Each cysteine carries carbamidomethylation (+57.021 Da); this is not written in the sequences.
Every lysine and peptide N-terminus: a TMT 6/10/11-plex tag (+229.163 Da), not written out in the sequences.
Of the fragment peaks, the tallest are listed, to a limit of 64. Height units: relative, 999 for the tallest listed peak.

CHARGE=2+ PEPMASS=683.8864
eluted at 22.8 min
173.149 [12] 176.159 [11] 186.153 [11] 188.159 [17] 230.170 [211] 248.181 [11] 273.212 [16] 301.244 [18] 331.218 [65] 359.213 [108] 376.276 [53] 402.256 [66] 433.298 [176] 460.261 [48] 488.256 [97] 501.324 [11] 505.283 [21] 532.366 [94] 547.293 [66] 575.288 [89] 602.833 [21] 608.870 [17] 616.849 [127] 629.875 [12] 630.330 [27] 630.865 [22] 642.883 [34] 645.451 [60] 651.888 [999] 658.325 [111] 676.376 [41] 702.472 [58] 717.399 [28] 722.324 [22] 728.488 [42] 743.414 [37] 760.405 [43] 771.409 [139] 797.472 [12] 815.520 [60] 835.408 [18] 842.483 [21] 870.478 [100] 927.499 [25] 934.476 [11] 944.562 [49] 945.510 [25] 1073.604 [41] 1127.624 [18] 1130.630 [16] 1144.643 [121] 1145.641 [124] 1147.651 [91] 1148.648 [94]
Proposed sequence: EESM(ox)LVGK
Confidence: confident, 99%
Modified residues: oxidation on M4 | Theoretical neutral mass: 1365.7579 Da | Precursor mass error: +0.2 ppm | Share of listed intensity explained: 68% | Backbone bonds with an ion: 7 of 7 | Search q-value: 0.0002 | From protein: G protein-regulated inducer of neurite outgrowth 1 (Gprin1, A0A8I6AJM0) | Location: 124-131 | Species: Rattus norvegicus | Order taken from the database: none
Fragment matches: {"230.170": "tag ion", "331.218": "a1", "359.213": "b1", "376.276": "y1", "433.298": "y2", "460.261": "a2", "488.256": "b2", "532.366": "y3", "547.293": "a3", "575.288": "b3", "645.451": "y4", "651.888": "parent-CH4SO^2", "658.325": "b4-CH4SO", "722.324": "b4", "728.488": "y5-CH4SO", "771.409": "b5-CH4SO", "815.520": "y6-CH4SO", "835.408": "b5", "870.478": "b6-CH4SO", "927.499": "b7-CH4SO", "934.476": "b6", "944.562": "y7-CH4SO"}

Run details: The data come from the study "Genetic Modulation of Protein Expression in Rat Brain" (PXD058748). Sample: Rattus norvegicus. Digestion: trypsin. The spectra come from Orbitrap Fusion, and fragmentation was by HCD.